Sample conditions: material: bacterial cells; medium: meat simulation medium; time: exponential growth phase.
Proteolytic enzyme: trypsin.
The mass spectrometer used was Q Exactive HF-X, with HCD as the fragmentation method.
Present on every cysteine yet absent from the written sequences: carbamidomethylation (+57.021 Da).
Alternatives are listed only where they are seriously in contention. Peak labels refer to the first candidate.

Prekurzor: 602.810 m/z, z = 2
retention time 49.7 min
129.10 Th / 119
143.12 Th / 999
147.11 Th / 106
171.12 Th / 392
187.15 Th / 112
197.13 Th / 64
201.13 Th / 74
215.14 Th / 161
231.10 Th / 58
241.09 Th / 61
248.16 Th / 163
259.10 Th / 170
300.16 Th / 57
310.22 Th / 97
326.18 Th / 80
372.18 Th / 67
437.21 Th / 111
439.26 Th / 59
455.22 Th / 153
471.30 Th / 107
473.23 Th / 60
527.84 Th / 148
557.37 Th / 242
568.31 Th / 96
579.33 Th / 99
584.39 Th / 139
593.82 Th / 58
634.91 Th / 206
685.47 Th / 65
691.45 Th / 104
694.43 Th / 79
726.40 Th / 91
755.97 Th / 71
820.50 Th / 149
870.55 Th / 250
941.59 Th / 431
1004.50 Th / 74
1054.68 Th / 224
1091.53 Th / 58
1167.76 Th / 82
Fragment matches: 579.33 -> y5, 726.40 -> y6, 1004.50 -> y8, 201.13 -> b2, 1091.53 -> y9
Plausible peptides:
  LSDYFYAVAR - 0.90
Modifications: none | Monoisotopic mass: 1203.5924 Da | Explained intensity: 7% | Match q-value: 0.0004 | Source protein: Corrinoid adenosyltransferase (pduO, A0A1D2KHX5) | Taxon: Brochothrix thermosphacta | Order taken from the database: D3-Y4, Y6-R10